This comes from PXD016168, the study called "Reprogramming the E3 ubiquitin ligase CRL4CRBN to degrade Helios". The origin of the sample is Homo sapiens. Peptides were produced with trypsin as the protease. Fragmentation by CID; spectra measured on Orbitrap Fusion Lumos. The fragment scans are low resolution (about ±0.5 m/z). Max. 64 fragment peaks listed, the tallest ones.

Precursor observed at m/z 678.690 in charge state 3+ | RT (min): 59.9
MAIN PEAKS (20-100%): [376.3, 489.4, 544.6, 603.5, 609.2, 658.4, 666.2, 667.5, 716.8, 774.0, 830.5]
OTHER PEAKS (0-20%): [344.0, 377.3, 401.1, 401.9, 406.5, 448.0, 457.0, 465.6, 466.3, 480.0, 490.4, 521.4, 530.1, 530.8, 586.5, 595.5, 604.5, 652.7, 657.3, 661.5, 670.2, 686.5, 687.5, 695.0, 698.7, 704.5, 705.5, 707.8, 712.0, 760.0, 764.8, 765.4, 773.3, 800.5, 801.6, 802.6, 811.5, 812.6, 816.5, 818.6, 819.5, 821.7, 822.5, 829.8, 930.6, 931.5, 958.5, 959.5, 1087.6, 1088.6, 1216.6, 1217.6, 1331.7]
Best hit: [TMT6plex]-HIDSEFEENTNLK[TMT6plex]
Probability: 99%
Calculated mass: 2033.0471 Da
Bond coverage: 9 of 12
Protein match: Swi5-dependent recombination DNA repair protein 1 homolog (SFR1, Q86XK3)
Location: 104-116
Organism: Homo sapiens
Order not fixed by the main ion series: H1-D3, S4-E5
Assignments: {"y1 +K[TMT6plex]": 376.3, "y2 +L": 489.4, "y3 +N": 603.5, "y4 +T": 704.5, "y5 +N": 818.6, "b3 +[TMT6plex]-HID": 595.5, "b5 +SE": 811.5, "b6 +F": 958.5, "b6++": 480.0, "b7 +E": 1087.6, "b7++": 544.6, "b8 +E": 1216.6, "b8++": 609.2, "b9++ +N": 666.2, "b10++ +T": 716.8, "b11++ +N": 773.3, "b12++ +L": 829.8, "y3-NH3": 586.5, "y4-H2O": 686.5, "y4-NH3": 687.5, "y5-H2O": 800.5, "y5-NH3": 801.6, "b10-H2O++ or b10-NH3++": 707.8, "b11-H2O++ or b11-NH3++": 764.8, "y1 isotope": 377.3, "y2 isotope": 490.4, "y3 isotope": 604.5, "y4 isotope": 705.5, "y5-NH3 isotope": 802.6}